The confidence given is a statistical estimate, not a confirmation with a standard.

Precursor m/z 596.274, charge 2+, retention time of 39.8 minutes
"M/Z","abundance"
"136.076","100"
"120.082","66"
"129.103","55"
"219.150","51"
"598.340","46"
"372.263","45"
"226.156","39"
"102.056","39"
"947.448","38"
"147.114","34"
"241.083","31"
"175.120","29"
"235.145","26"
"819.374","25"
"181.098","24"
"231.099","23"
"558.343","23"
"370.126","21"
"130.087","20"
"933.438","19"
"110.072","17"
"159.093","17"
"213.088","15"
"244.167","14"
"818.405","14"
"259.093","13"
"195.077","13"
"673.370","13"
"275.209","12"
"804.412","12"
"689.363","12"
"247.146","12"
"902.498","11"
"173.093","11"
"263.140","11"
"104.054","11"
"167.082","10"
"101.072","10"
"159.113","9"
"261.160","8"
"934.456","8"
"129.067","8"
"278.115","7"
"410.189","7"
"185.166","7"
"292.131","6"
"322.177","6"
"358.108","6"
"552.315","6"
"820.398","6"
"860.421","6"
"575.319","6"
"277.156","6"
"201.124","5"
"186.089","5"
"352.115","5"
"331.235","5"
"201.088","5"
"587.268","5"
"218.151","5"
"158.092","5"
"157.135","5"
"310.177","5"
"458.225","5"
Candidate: EEEMDWPKK (confident, 99%)
Mods: none; Elemental formula: C52H78N12O18S; Explained intensity: 33%; Bonds covered: 7 of 8; Taxon: Candida albicans
Marked peaks: 147.114: y1, 275.209: y2, 372.263: y3, 558.343: y4, 673.370: y5, 804.412: y6, 259.093: b2, 129.103: y1-H2O, 130.087: y1-NH3, 458.225: y7-H2O++, 241.083: b2-H2O, 370.126: b3-H2O, 102.056: a1, 231.099: a2, 587.268: parent-H2O++, 104.054: immonium M, 159.093: immonium W

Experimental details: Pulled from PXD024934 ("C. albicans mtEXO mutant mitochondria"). Source species: Candida albicans. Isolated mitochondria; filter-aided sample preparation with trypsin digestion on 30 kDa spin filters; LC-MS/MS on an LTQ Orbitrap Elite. Sample details: material: isolated mitochondria; extract: FASP trypsin digest. Enzyme used for proteolysis: trypsin. Fragmentation by HCD; spectra measured on LTQ Orbitrap Elite.